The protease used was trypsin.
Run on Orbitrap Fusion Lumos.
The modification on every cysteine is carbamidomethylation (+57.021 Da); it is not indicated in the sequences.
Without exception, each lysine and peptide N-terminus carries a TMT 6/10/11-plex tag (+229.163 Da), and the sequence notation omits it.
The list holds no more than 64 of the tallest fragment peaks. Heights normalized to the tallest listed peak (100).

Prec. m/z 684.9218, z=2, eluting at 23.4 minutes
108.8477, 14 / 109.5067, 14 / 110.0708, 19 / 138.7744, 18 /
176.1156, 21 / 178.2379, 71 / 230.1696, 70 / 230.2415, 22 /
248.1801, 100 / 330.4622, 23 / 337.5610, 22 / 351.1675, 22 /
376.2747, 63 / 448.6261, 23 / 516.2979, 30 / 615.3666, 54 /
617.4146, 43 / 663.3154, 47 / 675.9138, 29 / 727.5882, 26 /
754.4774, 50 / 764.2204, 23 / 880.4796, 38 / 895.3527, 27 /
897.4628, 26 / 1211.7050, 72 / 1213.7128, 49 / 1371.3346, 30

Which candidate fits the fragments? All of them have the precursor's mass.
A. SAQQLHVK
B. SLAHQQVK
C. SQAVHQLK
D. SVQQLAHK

C, which is SQAVHQLK.

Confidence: secure
Interpreted peaks: Imm-H = 110.0708 | intact tag = 230.1696 | y1+ = 376.2747 | b3+ = 516.2979 | b4+ = 615.3666 | y3+ = 617.4146 | parent-H2O++ = 675.9138 | y4+ = 754.4774 | b6+ = 880.4796